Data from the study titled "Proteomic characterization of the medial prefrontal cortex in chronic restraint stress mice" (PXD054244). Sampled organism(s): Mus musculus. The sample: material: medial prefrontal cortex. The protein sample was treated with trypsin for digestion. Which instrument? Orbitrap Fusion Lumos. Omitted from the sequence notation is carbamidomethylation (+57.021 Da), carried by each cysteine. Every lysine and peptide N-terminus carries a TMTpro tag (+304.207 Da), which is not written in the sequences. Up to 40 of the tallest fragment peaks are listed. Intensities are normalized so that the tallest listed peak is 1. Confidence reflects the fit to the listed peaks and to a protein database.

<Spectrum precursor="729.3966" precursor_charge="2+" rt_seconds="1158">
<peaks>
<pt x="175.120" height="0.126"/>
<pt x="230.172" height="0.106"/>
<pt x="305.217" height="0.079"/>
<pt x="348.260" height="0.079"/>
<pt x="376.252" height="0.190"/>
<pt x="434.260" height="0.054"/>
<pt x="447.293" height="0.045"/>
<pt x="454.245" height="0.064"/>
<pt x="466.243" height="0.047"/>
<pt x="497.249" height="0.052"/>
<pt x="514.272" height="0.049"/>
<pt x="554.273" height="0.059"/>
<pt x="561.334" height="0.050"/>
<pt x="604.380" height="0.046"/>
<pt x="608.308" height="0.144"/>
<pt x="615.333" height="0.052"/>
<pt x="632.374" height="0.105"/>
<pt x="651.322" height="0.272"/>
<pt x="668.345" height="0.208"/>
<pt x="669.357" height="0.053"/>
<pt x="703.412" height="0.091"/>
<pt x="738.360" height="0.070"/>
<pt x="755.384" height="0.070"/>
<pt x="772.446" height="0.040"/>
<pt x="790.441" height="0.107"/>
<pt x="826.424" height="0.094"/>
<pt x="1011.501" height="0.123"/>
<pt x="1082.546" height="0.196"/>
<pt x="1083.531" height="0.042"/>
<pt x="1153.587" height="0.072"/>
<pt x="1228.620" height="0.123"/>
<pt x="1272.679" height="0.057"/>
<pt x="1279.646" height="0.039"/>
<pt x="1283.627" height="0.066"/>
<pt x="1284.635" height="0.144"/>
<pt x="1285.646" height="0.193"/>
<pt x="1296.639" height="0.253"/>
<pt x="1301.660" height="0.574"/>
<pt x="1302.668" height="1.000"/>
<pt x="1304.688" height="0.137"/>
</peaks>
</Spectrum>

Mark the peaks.
175.120 [y1 +R], 514.272 [y6], 668.345 [y8 +PG], 755.384 [y9 +S], 826.424 [y10 +A], 1011.501 [y13 +GGA], 1082.546 [y14 +A], 376.252 [b1 +A], 447.293 [b2 +A], 561.334 [b4 +GG], 632.374 [b5 +A], 703.412 [b6 +A], 790.441 [b7 +S], 497.249 [y6-17], 554.273 [y7-17], 651.322 [y8-17], 738.360 [y9-17], 772.446 [b7-18], 348.260 [a1], 604.380 [a5], 305.217 [intact tag]

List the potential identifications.
AAGGAASPGPGGGAR
Confidence: confident, 99%